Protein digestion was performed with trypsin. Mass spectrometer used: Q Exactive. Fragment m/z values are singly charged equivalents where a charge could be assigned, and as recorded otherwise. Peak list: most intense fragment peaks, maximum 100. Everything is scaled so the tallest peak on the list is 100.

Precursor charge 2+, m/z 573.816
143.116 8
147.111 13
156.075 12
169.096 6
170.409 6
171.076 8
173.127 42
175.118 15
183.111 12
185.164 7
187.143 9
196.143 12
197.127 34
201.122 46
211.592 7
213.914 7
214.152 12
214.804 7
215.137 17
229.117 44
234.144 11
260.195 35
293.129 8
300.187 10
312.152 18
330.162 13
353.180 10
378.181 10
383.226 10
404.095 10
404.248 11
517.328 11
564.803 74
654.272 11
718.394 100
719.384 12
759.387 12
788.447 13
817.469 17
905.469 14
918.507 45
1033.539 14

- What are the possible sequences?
  LDTVTLEDIK
Estimated confidence: confident

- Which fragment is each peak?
  147.111 is y1, 187.143 is int TL-CO, 197.127 is int TL-H2O, 201.122 is a2, 215.137 is int TL, 229.117 is b2, 260.195 is y2, 312.152 is b3-H2O, 330.162 is b3, 564.803 is parent-H2O++, 718.394 is y6, 817.469 is y7, 918.507 is y8, 1033.539 is y9

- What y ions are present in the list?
  y1, y2, y6, y7, y8 and y9.

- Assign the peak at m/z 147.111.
  The identity of the m/z 147.111 peak is y1: the last residue (K), charge 1+.